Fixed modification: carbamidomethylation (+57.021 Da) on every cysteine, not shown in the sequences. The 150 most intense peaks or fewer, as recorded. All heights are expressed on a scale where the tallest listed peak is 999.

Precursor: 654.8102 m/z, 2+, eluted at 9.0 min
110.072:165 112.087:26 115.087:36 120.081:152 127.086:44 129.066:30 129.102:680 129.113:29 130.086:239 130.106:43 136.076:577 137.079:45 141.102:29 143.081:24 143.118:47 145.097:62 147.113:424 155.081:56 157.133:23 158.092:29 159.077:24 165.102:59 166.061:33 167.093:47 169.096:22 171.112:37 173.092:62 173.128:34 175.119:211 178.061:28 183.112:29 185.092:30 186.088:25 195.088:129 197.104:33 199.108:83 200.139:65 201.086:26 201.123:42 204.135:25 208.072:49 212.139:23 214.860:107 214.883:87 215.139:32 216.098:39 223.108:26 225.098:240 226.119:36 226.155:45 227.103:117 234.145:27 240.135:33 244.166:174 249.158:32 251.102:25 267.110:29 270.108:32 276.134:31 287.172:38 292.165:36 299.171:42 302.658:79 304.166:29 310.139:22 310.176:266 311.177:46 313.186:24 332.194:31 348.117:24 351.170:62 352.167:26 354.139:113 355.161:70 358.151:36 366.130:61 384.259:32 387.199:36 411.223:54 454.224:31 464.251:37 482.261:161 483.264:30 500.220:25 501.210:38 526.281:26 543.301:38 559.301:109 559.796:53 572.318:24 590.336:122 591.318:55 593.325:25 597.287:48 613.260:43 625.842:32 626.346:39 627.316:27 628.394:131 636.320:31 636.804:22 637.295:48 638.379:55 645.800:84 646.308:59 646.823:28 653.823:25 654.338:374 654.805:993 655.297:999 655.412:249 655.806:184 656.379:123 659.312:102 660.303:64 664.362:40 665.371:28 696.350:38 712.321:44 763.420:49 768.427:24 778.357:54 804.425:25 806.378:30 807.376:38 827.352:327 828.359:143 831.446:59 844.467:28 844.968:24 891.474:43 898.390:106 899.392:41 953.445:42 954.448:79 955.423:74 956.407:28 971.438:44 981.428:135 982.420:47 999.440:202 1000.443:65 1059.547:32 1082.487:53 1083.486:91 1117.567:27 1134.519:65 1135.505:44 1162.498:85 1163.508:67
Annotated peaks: 147.113 -> y1 +K | 310.176 -> y2 +Y | 411.223 -> y3 +T | 482.261 -> y4 +A | 597.287 -> y5 +D | 696.350 -> y6 +V | 613.260 -> b5 | 712.321 -> b6 +V | 827.352 -> b7 +D | 898.390 -> b8 +A | 999.440 -> b9 +T | 500.220 -> b9++ | 1162.498 -> b10 +Y | 129.102 -> y1-H2O | 130.086 -> y1-NH3 | 292.165 -> y2-H2O | 464.251 -> y4-H2O | 981.428 -> b9-H2O | 185.092 -> a2 | 971.438 -> a9 | 645.800 -> parent-H2O++ | 654.805 -> parent++ | 112.087 -> Imm-R-NH3 | 129.113 -> Imm-R | 136.076 -> Imm-Y | 130.106 -> y1-H2O isotope | 137.079 -> Imm-Y isotope | 311.177 -> y2 isotope | 483.264 -> y4 isotope | 646.308 -> parent-H2O++ isotope | 828.359 -> b7 isotope | 899.392 -> b8 isotope | 1000.443 -> b9 isotope | 1163.508 -> b10 isotope
Possible identities:
* [-17.0265]-QTRDEVDATYK (confidence 99%)
PTMs: cyclisation to pyroglutamate on the N-terminus
Elemental formula: C55H85N15O22
Calculated monoisotopic mass: 1307.5994 Da
Precursor mass error: +5.0 ppm
Backbone bonds with an ion: 6 of 10
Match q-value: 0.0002
From protein: Sucrose-phosphate synthase (LOC100825323, I1I2Q2)
Protein's organism: Brachypodium distachyon
Apparently also in the isolation window: SHEFFPGTNDR (2+), giving 175.119 -> y1 | 225.098 -> b2 | 354.139 -> b3 | 501.210 -> b4 | 659.312 -> y6 | 806.378 -> y7 | 953.445 -> y8 | 1082.487 -> y9

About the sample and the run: Organism of origin: Brachypodium distachyon. Conditions of this sample: material: leaf; health: healthy; extract: co-immunoprecipitation eluate, in-gel trypsin digest. The digest was prepared with trypsin. For these measurements the instrument was Q Exactive HF and fragmentation was done by HCD.